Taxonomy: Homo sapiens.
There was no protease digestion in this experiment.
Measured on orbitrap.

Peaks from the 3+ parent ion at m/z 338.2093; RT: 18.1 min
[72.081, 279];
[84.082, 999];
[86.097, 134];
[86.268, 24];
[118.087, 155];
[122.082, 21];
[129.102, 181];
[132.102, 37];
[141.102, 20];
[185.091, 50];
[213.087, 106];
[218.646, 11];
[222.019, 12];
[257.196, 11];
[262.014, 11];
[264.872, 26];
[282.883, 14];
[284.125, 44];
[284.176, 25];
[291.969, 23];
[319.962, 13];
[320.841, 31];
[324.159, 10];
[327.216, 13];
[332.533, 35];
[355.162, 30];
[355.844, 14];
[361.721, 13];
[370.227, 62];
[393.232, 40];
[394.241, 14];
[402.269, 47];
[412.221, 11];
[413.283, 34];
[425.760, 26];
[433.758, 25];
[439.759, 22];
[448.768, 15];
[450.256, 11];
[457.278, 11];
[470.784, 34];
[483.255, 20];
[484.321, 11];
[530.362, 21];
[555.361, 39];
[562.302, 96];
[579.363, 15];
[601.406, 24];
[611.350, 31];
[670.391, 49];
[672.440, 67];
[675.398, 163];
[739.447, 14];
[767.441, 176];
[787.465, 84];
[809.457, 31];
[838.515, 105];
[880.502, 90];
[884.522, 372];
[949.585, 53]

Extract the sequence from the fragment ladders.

The neutral mass of the precursor (m/z 338.2093, 3+) is 1011.606 Da.

Start at 19.018 (water plus a proton) and follow the y series from the C-terminus:
y1 118.087: +99.069 = V
y(n) 402.269: +284.182 = a gap that fits K + R (order open)
y(n) 530.362: +128.093 = K
y(n) 601.406: +71.044 = A
y(n) 672.440: +71.034 = A
y(n) 787.465: +115.025 = D
y(n) 884.522: +97.057 = P
From the last y ion to the intact peptide (MH+): 128.09 = K

For the b series, read from the N-terminus and start from a proton (1.007):
b(n) 412.221: +411.214 = a gap of unknown composition
b(n) 483.255: +71.034 = A
b(n) 611.350: +128.095 = K
b(n) 739.447: +128.097 = K
(MH+ - H2O) less the final b ion: 255.16 = a gap that fits R + V (order open)

From b 739.447, y 118.087 and the neutral mass: 156.09 = a gap that fits R, or G + V (order open)

Result: KPDAAKK[156.09]V, incomplete where a mass is shown.

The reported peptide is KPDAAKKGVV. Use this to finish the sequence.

GV accounts for the 156.09 gap (calc. 156.090).
Its calculated mass is 1011.608 Da, and the precursor gives 1011.606.

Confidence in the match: 99%
Annotated peaks: 72.08: immonium V; 84.08: immonium K-NH3; 118.09: y1; 284.13: internal PDA; 324.16: b3-NH3; 332.53: precursor-NH3+++; 355.16: internal PDAA; 370.23: b7++; 394.24: y8++; 402.27: y4; 412.22: b4; 433.76: y9-H2O++; 439.76: b9-NH3++; 483.26: b5; 530.36: y5; 601.41: y6; 611.35: b6; 672.44: y7; 739.45: b7; 787.47: y8; 884.52: y9